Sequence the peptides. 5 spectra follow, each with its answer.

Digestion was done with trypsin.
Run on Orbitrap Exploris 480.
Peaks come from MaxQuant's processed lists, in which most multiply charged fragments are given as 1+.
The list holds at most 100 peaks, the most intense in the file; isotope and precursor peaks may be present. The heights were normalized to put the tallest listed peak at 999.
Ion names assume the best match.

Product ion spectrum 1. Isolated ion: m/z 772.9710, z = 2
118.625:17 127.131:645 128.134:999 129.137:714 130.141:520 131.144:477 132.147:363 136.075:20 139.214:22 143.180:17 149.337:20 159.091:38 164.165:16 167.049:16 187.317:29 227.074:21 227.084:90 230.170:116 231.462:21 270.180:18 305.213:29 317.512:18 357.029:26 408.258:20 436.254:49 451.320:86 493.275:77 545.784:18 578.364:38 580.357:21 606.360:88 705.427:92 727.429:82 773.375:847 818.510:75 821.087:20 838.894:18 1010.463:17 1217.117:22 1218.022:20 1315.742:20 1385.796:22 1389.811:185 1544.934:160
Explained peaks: 451.320 y1; 580.357 y2; 727.429 y3; 436.254 b1; 493.275 b2; 606.360 b3; 705.427 b4; 818.510 b5; 408.258 a1; 578.364 a3; 1544.934 parent; 270.180 int(GIV); 305.213 intact tag; 127.131 reporter ion; 128.134 reporter ion; 129.137 reporter ion; 130.141 reporter ion; 131.144 reporter ion; 132.147 reporter ion
ID: (tmtpro)-MGIVLFEK(tmtpro), 0.99

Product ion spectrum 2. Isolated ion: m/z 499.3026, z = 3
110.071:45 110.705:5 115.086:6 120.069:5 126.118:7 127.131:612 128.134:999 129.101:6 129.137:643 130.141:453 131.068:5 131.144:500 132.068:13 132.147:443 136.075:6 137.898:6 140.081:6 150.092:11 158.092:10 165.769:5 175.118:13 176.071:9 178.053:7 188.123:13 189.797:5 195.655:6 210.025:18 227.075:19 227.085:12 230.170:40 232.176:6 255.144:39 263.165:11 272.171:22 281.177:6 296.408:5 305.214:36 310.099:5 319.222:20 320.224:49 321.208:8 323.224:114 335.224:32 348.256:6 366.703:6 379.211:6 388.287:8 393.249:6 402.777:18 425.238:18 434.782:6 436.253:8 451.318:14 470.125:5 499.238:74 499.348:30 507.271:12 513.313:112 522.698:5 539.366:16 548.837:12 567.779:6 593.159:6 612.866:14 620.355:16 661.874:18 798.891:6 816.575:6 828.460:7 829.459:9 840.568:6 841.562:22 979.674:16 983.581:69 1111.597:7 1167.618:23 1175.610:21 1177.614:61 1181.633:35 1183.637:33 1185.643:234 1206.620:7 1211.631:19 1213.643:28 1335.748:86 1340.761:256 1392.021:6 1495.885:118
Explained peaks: 175.118 y1; 272.171 y2; 513.313 y4; 436.253 b1; 434.782 b2²⁺; 983.581 b3; 548.837 b4²⁺; 612.866 b5²⁺; 158.092 y1-NH3; 255.144 y2-NH3; 840.568 a2; 1495.885 parent; 305.214 intact tag; 126.118 reporter ion; 127.131 reporter ion; 128.134 reporter ion; 129.137 reporter ion; 130.141 reporter ion; 131.144 reporter ion; 132.147 reporter ion
ID: (tmtpro)-MK(tmtpro)DLQPR, 0.99

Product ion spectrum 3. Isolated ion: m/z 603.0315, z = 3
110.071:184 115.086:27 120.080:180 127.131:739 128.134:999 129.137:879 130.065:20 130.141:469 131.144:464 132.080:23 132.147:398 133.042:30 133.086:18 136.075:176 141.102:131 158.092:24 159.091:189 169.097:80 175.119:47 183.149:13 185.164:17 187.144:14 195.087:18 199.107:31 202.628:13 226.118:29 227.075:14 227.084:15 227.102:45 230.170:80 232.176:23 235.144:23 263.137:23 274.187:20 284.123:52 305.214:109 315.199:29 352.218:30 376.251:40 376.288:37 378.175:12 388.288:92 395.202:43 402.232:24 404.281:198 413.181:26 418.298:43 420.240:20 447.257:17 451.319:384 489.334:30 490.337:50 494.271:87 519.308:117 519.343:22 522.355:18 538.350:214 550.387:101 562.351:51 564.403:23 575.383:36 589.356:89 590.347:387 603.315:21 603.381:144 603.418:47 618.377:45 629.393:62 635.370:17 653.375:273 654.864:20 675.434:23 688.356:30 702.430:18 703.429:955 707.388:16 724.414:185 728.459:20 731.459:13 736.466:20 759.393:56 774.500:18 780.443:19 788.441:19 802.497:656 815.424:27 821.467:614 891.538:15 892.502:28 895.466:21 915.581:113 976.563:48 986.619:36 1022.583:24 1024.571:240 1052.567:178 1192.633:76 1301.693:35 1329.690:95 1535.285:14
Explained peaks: 451.319 y1; 538.350 y2; 653.375 y3; 724.414 y4; 821.467 y5; 892.502 y6; 404.281 b1; 519.308 b2; 590.347 b3; 703.429 b4; 802.497 b5; 915.581 b6; 986.619 b7; 635.370 y3-H2O; 707.388 y4-NH3; 402.232 y5-H2O²⁺; 376.288 a1; 562.351 a3; 675.434 a4; 774.500 a5; 141.102 int(AP-CO); 169.097 int(AP); 284.123 int(PAD); 305.214 intact tag; 127.131 reporter ion; 128.134 reporter ion; 129.137 reporter ion; 130.141 reporter ion; 131.144 reporter ion; 132.147 reporter ion
ID: (tmtpro)-VDALVLAPADSK(tmtpro), 0.99

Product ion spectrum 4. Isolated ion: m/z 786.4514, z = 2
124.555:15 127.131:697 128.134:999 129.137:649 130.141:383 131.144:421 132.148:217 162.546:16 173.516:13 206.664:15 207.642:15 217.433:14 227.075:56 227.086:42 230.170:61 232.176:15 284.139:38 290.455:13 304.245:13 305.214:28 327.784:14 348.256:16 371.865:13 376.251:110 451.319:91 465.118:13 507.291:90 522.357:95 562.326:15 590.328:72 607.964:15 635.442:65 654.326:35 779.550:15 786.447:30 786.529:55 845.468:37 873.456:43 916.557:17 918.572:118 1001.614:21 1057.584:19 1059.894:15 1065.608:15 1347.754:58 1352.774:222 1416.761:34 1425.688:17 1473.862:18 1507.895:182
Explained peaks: 451.319 y1; 522.357 y2; 635.442 y3; 918.572 y5; 1065.608 y6; 376.251 b1; 507.291 b2; 654.326 b3; 1001.614 y6-CH4SO; 590.328 b3-CH4SO; 873.456 b5-CH4SO; 1057.584 b7-CH4SO; 348.256 a1; 786.447 parent²⁺; 305.214 intact tag; 127.131 reporter ion; 128.134 reporter ion; 129.137 reporter ion; 130.141 reporter ion; 131.144 reporter ion; 132.148 reporter ion
ID: (tmtpro)-AMM(ox)PWIAK(tmtpro), 0.99

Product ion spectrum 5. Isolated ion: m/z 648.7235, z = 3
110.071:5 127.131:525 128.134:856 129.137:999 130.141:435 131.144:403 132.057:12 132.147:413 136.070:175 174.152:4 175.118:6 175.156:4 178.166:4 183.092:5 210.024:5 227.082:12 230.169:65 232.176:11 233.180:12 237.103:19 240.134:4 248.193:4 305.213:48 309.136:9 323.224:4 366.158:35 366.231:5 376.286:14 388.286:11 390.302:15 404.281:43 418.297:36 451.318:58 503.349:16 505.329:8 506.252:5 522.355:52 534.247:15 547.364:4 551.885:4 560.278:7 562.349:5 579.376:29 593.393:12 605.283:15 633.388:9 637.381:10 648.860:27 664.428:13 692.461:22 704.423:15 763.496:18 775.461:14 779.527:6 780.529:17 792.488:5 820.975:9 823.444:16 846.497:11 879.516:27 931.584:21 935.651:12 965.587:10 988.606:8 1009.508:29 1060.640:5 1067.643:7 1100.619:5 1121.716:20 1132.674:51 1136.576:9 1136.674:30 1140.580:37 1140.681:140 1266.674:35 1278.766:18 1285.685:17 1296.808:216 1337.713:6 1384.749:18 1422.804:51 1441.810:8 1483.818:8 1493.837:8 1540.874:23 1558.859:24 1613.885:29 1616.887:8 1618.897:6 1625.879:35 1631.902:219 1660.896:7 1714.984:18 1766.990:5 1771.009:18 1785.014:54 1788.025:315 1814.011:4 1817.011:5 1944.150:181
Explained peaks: 451.318 y1; 522.355 y2; 637.381 y3; 823.444 y5; 1009.508 y7; 1441.810 y8; 1540.874 y9; 404.281 b1; 503.349 b2; 935.651 b3; 1121.716 b5; 1422.804 b8; 1493.837 b9; 505.329 y2-NH3; 376.286 a1; 1944.150 parent; 305.213 intact tag; 127.131 reporter ion; 128.134 reporter ion; 129.137 reporter ion; 130.141 reporter ion; 131.144 reporter ion; 132.147 reporter ion
ID: (tmtpro)-VVK(tmtpro)GEGEDAK(tmtpro), 0.90